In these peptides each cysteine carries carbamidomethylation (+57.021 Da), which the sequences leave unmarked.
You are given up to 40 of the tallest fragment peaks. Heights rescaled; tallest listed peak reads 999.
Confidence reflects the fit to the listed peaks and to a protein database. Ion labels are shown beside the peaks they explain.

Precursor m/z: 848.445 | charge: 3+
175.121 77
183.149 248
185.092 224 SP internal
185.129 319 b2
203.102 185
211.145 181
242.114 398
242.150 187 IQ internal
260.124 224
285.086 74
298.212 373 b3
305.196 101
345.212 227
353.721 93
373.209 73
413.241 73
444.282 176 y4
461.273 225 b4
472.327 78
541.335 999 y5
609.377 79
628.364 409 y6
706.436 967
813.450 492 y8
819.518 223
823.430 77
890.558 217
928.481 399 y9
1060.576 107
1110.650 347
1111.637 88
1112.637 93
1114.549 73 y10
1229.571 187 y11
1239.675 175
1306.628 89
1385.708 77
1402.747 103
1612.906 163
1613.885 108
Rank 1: ALLYIQGLEELADWDGQSPPTVK
Probability correct: 90%
Monoisotopic mass: 2542.2955 Da
Matched intensity: 45%
Cleavages seen: 10 of 22
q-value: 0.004
Protein's organism: Dreissena polymorpha

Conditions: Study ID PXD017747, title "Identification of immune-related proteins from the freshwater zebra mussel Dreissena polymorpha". Sample origin: Dreissena polymorpha. Digestion of the proteins employed trypsin. Instrument = Q Exactive HF.